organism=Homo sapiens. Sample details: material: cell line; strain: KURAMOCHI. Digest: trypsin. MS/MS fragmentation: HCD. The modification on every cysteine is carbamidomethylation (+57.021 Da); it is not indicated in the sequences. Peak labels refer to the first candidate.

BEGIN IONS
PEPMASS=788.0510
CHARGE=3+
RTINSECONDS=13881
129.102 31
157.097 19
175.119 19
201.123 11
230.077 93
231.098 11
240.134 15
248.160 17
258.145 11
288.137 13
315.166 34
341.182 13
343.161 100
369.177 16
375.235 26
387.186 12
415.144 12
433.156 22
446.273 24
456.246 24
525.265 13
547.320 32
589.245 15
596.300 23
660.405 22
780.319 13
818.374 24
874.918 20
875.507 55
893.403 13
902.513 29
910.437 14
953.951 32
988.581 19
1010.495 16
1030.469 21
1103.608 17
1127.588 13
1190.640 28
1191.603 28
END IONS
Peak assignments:
248.16  y2
780.32  y6
893.40  y7
1030.47  y8
818.37  y13^2+
874.92  y14^2+
910.44  y15^2+
953.95  y16^2+
1010.50  y17^2+
230.08  b2
343.16  b3
456.25  b4
129.10  y1-18
525.27  b5-18
596.30  b6-18
315.17  a3
201.12  int. LS
231.10  int. ET
Peptide call: (carb)-DALLSALSIQNYHLECNETK
Confidence: 0.99
Modifications: carbamylation on the N-terminus
Elemental formula: C100H160N28O36S
Backbone bonds with an ion: 10 of 19
From protein: Spectrin beta chain, non-erythrocytic 1 (SPTBN1, Q01082)
Neutral mass: 2361.131 Da
Residues the ladder does not order: D1-A2, S8-Y12, E15-E18, T19-K20